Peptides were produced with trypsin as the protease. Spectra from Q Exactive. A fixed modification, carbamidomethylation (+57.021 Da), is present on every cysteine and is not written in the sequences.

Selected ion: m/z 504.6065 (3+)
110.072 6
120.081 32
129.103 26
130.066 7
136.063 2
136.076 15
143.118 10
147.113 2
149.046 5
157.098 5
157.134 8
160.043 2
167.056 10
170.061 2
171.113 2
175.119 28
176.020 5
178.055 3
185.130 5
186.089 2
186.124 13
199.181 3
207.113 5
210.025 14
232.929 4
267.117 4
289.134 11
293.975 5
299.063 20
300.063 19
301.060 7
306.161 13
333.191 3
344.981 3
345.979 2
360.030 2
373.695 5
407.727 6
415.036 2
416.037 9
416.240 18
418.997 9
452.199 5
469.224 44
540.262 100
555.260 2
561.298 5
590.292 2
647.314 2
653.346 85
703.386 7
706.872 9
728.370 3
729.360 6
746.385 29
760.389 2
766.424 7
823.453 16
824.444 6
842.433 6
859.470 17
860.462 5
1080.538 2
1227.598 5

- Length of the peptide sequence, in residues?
  A total of 13 residues.

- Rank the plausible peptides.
  VGKFEQGLLAYMR
Estimated confidence: 99%
Close rivals: none close

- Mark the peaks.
  immonium F = 120.081; a2 = 129.103; immonium Y = 136.076; int. GL-CO = 143.118; b2 = 157.098; int. LA-CO = 157.134; int. GL = 171.113; y1 = 175.119; int. LA = 185.130; int. QG = 186.089; int. GK = 186.124; y2-NH3 = 289.134; y2 = 306.161; int. GKF = 333.191; b7(2+) = 373.695; y3-NH3 = 452.199; y3 = 469.224; y4 = 540.262; y5 = 653.346; y12(2+) = 706.872; b7-H2O = 728.370; b7-NH3 = 729.360; b7 = 746.385; y6 = 766.424; y7 = 823.453; b8 = 859.470

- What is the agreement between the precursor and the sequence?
  Computed m/z 504.6061, giving +0.7 ppm error.